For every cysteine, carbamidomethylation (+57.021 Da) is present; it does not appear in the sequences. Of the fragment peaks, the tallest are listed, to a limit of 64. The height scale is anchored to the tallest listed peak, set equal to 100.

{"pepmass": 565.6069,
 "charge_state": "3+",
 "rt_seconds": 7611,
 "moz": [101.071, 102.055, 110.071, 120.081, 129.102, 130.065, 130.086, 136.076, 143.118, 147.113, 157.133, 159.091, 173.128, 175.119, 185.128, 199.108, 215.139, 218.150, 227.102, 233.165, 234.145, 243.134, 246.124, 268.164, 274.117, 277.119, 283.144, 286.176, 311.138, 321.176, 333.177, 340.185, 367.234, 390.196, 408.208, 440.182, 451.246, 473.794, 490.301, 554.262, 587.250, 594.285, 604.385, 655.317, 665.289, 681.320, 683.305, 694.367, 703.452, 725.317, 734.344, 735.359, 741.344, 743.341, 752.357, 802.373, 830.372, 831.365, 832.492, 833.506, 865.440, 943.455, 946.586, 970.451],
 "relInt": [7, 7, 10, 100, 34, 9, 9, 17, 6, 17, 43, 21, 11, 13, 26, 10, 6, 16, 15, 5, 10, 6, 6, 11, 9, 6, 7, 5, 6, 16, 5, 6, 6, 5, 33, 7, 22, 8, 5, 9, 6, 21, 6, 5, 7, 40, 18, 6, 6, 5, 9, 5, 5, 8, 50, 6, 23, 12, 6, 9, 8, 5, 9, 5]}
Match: DKYFEFLASWSSSK [secure, 99%]
PTMs: none | Calculated mass: 1693.7988 Da | Mass error: +0.0 ppm | Bond coverage: 10 of 13 | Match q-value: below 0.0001 | Order not shown by the fragments: D1-F4
Labelled peaks: 102.055 -> Imm-E, 120.081 -> Imm-F, 129.102 -> y1-18, 130.086 -> y1-17, 136.076 -> Imm-Y, 147.113 -> y1, 157.133 -> LA-28 internal, 159.091 -> Imm-W, 185.128 -> LA internal, 227.102 -> b2-17, 234.145 -> y2, 246.124 -> SW-28 internal, 274.117 -> SW internal, 277.119 -> FE internal, 283.144 -> YF-28 internal, 311.138 -> YF internal, 321.176 -> y3, 390.196 -> y4-18, 408.208 -> y4, 440.182 -> YFE internal, 554.262 -> b4, 587.250 -> YFEF internal, 594.285 -> y5, 665.289 -> b5-18, 681.320 -> y6, 683.305 -> b5, 734.344 -> y7-18, 752.357 -> y7, 802.373 -> a6, 830.372 -> b6, 865.440 -> y8, 943.455 -> b7

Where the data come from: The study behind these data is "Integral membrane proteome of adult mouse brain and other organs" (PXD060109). Derived from Mus musculus. Membrane preparations extracted with 100 mM Na2CO3 pH 11, pellets solubilized in ComplexioLyte91, short SDS-PAGE, in-gel tryptic digestion; nanoLC C18 reversed-phase, LTQ Orbitrap XL (also Q Exactive HF-X), label-free quantification. The sample: genotype: wild type; material: spleen; extract: integral membrane fraction (carbonate-extracted); time: adult. Digestion of the proteins employed trypsin.